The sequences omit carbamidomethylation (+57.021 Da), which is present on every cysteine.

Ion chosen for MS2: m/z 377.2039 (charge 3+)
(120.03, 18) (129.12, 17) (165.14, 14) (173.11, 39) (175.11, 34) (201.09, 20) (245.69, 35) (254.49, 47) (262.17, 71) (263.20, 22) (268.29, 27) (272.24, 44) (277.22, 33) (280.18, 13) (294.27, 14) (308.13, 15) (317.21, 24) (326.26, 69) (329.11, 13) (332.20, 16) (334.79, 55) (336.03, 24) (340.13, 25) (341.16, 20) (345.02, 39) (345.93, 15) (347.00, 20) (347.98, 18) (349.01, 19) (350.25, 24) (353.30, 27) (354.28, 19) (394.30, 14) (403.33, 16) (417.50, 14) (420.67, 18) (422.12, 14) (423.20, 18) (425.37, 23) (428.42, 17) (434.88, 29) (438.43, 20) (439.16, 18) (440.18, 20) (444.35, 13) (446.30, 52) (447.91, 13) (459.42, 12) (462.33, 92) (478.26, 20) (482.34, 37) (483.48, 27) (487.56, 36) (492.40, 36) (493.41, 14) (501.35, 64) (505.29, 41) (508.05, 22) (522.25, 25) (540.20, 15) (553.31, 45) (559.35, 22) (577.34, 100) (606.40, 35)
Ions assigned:
175.11 y1 +R
262.17 y2 +S
462.33 y4 +SL
577.34 y5 +D
501.35 y9++
353.30 b3 +KSH
440.18 b4 +S
553.31 b5 +L
277.22 b5++
434.88 b8++ +DSL
478.26 b9++ +S
423.20 b4-NH3
334.79 b6++ or y9+++
Sequence: KSHSLDSLSR
Confidence in the match: high
Mods: none; Molecular formula: C46H80N16O17; Calculated monoisotopic mass: 1128.5887 Da; Explained intensity: 33%; Observed mass: 1128.590 Da; Stretches of unproven order: S2-H3, S7-L8

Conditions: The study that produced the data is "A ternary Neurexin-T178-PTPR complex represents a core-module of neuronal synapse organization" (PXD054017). The study covers Mus musculus and Rattus norvegicus. Conditions of this sample: material: brain membrane fraction; genotype: NRX3 knockout; treatment: affinity purification with anti-NRX3; method: Orbitrap Elite, CID top10. The peptides come from proteins digested with trypsin. Fragmentation was carried out by CID. Fragment masses are of low resolution, good to about 0.5 m/z.